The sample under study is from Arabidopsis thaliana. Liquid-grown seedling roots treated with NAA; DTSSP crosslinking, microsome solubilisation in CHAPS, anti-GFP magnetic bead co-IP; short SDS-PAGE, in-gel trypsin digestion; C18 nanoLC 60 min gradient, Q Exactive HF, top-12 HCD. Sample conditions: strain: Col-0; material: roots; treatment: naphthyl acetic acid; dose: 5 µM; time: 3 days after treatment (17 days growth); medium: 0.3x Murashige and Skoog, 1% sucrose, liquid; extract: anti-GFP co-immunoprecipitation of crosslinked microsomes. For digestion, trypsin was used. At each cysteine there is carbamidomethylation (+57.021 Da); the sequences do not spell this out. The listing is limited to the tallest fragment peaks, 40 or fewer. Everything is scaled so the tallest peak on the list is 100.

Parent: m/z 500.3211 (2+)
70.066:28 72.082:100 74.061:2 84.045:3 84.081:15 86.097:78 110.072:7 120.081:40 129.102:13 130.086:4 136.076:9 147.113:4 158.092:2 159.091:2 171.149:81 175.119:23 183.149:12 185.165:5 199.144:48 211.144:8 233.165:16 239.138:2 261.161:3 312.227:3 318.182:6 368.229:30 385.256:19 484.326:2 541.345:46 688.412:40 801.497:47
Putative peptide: VVLFGVPIR 99%
Calculated monoisotopic mass: 998.6277 Da; Error: -0.0 ppm; Protein match: Long chain base biosynthesis protein 1 (LCB1, Q94IB8); Location: 27-35; Measured neutral mass: 998.628 Da
Labelled peaks: 70.07 (imm P); 72.08 (imm V); 86.10 (imm L/I); 120.08 (imm F); 158.09 (y1-NH3); 171.15 (a2); 175.12 (y1); 183.15 (PI-CO internal); 199.14 (b2); 211.14 (PI internal); 233.17 (LF-CO internal); 261.16 (LF internal); 312.23 (b3); 318.18 (LFG internal); 368.23 (y3-NH3); 385.26 (y3); 484.33 (y4); 541.35 (y5); 688.41 (y6); 801.50 (y7)